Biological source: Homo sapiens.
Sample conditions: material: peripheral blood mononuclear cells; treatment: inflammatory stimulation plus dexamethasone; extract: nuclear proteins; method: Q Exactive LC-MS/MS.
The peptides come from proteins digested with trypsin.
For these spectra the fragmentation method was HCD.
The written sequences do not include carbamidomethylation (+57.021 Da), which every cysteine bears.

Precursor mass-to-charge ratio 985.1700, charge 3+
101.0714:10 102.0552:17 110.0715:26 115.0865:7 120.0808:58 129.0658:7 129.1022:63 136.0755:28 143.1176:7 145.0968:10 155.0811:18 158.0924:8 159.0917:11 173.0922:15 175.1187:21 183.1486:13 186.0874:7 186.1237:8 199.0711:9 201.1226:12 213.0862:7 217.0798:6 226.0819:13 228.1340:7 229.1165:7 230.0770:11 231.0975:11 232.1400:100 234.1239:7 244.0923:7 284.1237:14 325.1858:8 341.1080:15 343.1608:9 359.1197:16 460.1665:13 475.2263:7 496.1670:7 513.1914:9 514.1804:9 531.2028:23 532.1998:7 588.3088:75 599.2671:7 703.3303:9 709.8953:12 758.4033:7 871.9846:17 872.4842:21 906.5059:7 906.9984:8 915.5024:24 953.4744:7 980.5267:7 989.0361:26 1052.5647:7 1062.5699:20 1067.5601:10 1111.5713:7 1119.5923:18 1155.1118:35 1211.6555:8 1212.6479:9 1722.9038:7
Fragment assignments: 175.12: y_1 +R; 232.14: y_2 +G; 475.23: y_5 +GAD; 588.31: y_6 +I; 703.33: y_7 +D; 953.47: y_9 +HI; 709.90: y_13++; 871.98: y_16++ +PLN; 915.50: y_17++ +S; 989.04: y_18++ +F; 1062.57: y_19++ +F; 1119.59: y_20++ +N; 1155.11: y_21++ +A; 1211.66: y_22++ +I; 173.09: b_2 +AT; 531.20: b_5 +END; 158.09: y_1-NH3; 758.40: y_14-NH3++; 980.53: y_18-NH3++; 155.08: b_2-H2O; 284.12: b_3-H2O; 513.19: b_5-H2O; 514.18: b_5-NH3; 145.10: a_2; 101.07: internal-GA-CO; 129.07: internal-GA; 186.09: internal-AN; 201.12: internal-DI-CO; 213.09: internal-TE-H2O; 226.08: internal-EN-H2O; 228.13: internal-LN; 229.12: internal-DI; 230.08: internal-ND; 231.10: internal-TE; 244.09: internal-EN; 325.19: internal-PLN; 341.11: internal-END-H2O; 343.16: internal-NDI; 359.12: internal-END; 460.17: internal-TEND; 102.06: Imm-E; 110.07: Imm-H; 120.08: Imm-F; 872.48: y_16++ iso1
Putative peptide: ATENDIANFFSPLNPIRVHIDIGADGR as its M+1 isotope
Conf.: 90%
Formula: C130H202N38O41
Share of listed intensity explained: 77%
Bonds covered: 15 of 26
Residues whose order the peaks leave open: A1-T2, E3-D5, P12-N14, P15-V18, H19-I20, G23-D25